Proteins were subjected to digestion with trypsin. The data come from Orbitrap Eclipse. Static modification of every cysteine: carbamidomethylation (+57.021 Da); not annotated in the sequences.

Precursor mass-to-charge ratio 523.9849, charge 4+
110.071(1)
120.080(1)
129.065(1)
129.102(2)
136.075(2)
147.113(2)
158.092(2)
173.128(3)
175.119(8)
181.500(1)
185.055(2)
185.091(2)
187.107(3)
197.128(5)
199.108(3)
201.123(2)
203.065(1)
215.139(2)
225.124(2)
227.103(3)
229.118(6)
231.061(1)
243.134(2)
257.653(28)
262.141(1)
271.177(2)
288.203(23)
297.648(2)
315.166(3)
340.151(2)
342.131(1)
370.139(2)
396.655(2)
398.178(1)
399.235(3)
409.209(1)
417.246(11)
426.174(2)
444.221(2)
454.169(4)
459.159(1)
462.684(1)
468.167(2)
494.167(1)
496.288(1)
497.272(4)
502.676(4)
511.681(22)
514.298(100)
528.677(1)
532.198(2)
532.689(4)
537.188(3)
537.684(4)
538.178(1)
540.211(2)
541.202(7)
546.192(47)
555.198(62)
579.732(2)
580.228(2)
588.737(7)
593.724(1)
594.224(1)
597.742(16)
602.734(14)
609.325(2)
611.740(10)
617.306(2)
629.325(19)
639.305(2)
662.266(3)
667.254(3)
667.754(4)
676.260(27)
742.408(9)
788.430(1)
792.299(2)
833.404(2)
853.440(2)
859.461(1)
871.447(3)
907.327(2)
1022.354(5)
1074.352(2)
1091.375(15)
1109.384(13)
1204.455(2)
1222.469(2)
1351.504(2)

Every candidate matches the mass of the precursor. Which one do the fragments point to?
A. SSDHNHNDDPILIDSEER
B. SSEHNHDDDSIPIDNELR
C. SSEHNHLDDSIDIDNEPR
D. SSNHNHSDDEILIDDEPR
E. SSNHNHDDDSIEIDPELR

Answer: E

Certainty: confident, 99%
Assigned peaks: immonium H = 110.071, y1-NH3 = 158.092, internal SI-CO = 173.128, y1 = 175.119, internal DS-H2O = 185.055, internal PE-CO = 199.108, internal SI = 201.123, internal DS = 203.065, internal IE-CO = 215.139, internal IE-H2O = 225.124, internal PE = 227.103, internal ID = 229.118, internal DD = 231.061, internal IE = 243.134, y4²⁺ = 257.653, y2-NH3 = 271.177, y2 = 288.203, y5²⁺ = 315.166, internal DPE = 342.131, b7²⁺ = 396.655, a4 = 398.178, y3-H2O = 399.235, y3 = 417.246, b4 = 426.174, b8²⁺ = 454.169, y4-H2O = 496.288, y4-NH3 = 497.272, b9-H2O²⁺ = 502.676, b9²⁺ = 511.681, y4 = 514.298, b5 = 540.211, b10-H2O²⁺ = 546.192, b10²⁺ = 555.198, b11-H2O²⁺ = 602.734, b11²⁺ = 611.740, y5 = 629.325, b12-H2O²⁺ = 667.254, b12-NH3²⁺ = 667.754, b12²⁺ = 676.260, y6 = 742.408, b7 = 792.299, y7-H2O = 853.440, y7 = 871.447, b8 = 907.327, b9 = 1022.354, b10-H2O = 1091.375, b10 = 1109.384, b11-H2O = 1204.455, b11 = 1222.469, b12 = 1351.504